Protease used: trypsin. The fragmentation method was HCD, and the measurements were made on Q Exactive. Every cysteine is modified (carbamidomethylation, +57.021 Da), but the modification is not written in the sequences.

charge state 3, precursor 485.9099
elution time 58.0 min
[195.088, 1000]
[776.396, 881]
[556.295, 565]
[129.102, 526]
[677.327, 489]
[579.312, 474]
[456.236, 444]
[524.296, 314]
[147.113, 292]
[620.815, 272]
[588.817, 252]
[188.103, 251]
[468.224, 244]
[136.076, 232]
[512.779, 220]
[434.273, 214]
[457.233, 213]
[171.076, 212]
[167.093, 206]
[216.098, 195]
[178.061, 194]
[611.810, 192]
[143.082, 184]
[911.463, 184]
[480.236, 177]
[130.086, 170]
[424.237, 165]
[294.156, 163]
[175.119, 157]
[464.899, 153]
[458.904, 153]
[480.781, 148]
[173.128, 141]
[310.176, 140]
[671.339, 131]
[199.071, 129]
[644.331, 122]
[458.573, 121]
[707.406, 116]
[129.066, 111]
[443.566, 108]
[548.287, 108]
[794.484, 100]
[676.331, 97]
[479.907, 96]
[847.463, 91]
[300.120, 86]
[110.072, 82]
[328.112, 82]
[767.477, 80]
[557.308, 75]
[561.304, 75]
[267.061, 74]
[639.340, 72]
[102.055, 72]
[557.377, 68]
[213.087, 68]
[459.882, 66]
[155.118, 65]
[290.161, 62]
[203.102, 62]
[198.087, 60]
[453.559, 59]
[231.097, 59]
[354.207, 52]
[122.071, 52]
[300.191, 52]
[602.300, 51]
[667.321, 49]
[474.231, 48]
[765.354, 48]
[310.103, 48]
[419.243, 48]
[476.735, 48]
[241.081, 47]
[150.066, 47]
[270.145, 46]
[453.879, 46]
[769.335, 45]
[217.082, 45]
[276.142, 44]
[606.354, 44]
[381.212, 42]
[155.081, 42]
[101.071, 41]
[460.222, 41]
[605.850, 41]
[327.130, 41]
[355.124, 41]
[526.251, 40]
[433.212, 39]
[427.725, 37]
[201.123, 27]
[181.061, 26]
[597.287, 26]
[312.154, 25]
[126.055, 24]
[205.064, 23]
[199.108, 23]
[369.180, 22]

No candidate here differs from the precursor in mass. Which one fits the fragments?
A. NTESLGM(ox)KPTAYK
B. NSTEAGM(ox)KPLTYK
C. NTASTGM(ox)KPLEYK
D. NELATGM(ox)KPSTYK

A, NTESLGM(ox)KPTAYK.

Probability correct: 99%
Peak assignments: [(102.055, "E immonium"), (129.102, "y1-H2O+"), (130.086, "y1-NH3+"), (136.076, "Y immonium"), (147.113, "y1+"), (188.103, "a2+"), (198.087, "b2-H2O+"), (199.071, "b2-NH3+"), (216.098, "b2+"), (270.145, "int(PTA)"), (290.161, "y5++"), (310.176, "y2+"), (327.130, "b3-H2O+"), (328.112, "b3-NH3+"), (354.207, "y6++"), (381.212, "y3+"), (424.237, "y8-CH4SO++"), (427.725, "y7++"), (456.236, "y8++"), (479.907, "p-H2O+++"), (480.236, "p-NH3+++"), (480.781, "y9-CH4SO++"), (512.779, "y9++"), (524.296, "y10-CH4SO++"), (556.295, "y10++"), (561.304, "y5-H2O+"), (579.312, "y5+"), (588.817, "y11-CH4SO++"), (611.810, "y11-H2O++"), (620.815, "y11++"), (639.340, "y12-CH4SO++"), (671.339, "y12++"), (707.406, "y6+"), (847.463, "y8-CH4SO+"), (911.463, "y8+")]
Further peaks fit a co-eluting peptide: GHVEEMIR (2+), giving y1+ 175.119, b2+ 195.088, b3+ 294.156, y3+ 419.243, y4+ 548.287, y5+ 677.327, y6+ 776.396